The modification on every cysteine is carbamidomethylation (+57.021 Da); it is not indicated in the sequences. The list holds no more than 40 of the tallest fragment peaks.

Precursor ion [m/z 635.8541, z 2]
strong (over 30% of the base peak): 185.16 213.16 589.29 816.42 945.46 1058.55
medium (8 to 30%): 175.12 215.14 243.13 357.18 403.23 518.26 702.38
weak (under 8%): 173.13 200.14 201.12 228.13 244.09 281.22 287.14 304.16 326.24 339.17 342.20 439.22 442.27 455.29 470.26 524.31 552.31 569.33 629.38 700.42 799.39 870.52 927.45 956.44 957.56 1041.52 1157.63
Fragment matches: 175.12 y1 | 185.16 a2 | 200.14 int. NL-CO | 213.16 b2 | 215.14 int. LE-CO | 228.13 int. NL | 243.13 int. LE | 244.09 int. EN | 287.14 y2-NH3 | 304.16 y2 | 326.24 b3 | 339.17 int. LEN-H2O | 342.20 int. VLE | 357.18 int. LEN | 403.23 y3 | 455.29 b4 | 470.26 int. LENL | 518.26 y4 | 552.31 b5-NH3 | 569.33 b5 | 589.29 y5 | 702.38 y6 | 799.39 y7-NH3 | 816.42 y7 | 927.45 y8-H2O | 945.46 y8 | 1041.52 y9-NH3 | 1058.55 y9
Top hit: LVLENLADVER
Estimated probability: 99%
Also possible: none close
Mass error: +0.6 ppm
Cleavages seen: 9 of 10
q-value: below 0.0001
Precursor neutral mass: 1269.694 Da
Stretches of unproven order: L1-V2

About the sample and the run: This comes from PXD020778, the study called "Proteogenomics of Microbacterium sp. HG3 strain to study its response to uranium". Sample from Microbacterium sp. Recorded for this sample: strain: HG3. enzyme=trypsin. Spectrometer: Q Exactive HF.